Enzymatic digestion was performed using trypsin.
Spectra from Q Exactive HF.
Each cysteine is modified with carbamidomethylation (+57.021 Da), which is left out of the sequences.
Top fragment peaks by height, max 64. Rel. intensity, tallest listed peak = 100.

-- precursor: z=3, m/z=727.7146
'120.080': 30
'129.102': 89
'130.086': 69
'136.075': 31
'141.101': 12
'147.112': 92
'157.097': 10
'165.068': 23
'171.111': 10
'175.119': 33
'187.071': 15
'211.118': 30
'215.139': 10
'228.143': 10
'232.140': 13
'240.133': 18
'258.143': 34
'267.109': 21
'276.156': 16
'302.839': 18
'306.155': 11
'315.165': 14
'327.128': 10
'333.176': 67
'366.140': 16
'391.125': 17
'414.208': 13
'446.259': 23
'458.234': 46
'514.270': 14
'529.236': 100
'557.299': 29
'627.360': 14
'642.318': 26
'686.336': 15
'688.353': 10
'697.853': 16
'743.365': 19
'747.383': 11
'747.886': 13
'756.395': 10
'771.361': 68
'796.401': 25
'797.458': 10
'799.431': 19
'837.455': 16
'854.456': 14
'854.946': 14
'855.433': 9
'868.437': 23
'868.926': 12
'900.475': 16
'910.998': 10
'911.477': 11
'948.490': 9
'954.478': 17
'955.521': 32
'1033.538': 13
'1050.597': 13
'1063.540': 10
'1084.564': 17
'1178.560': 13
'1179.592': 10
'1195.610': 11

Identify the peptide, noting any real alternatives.
ARGEDIEPLRQEVNQLGEK
Probability: 0.99

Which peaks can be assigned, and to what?
129.102: y1-H2O, 130.086: y1-NH3, 147.112: y1, 171.111: LG internal, 187.071: GE internal, 211.118: b2-NH3, 228.143: b2, 258.143: y2-H2O, 276.156: y2, 315.165: y3-H2O, 333.176: y3, 414.208: b4, 446.259: y4, 529.236: b5, 642.318: b6, 697.853: b12++, 743.365: a7, 747.383: b13++, 747.886: b13++ iso1, 771.361: b7, 868.437: b15++